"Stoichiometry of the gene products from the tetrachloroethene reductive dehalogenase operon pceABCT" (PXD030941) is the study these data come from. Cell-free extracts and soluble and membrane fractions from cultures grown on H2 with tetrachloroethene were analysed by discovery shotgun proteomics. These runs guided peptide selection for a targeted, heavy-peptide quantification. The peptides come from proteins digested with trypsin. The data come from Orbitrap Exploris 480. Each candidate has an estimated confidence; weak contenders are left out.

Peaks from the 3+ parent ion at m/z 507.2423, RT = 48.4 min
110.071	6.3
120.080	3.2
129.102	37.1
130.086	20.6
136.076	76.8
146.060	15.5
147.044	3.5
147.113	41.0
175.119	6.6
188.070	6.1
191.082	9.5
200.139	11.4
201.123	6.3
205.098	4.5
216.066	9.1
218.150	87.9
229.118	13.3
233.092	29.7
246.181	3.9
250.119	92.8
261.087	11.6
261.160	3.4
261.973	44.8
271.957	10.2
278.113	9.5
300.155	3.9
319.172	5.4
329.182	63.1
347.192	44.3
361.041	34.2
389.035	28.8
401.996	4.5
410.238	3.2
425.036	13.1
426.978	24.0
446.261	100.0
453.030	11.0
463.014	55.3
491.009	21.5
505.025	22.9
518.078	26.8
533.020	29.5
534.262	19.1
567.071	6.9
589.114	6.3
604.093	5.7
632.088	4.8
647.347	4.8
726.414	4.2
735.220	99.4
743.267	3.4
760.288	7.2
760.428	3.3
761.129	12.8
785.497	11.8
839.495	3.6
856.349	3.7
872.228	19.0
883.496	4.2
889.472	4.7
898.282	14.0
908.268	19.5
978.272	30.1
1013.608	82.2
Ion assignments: y1 +R (175.119), y3 +SG (319.172), y5 +SQ (534.262), y6 +I (647.347), y7 +L (760.428), y8 +E (889.472), b6 (760.288), b6-NH3 (743.267), b7-NH3 (856.349), imm. H (110.071), imm. Y (136.076)
Proposed peptides:
1) DNYTHELISQSGR | 0.90
Theoretical neutral mass: 1518.7063 Da; Error: -0.8 ppm; Share of listed intensity explained: 10%; Cleavages seen: 6 of 12; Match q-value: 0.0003; Measured neutral mass: 1518.705 Da; Order not fixed by the main ion series: D1-H5, S9-Q10, S11-G12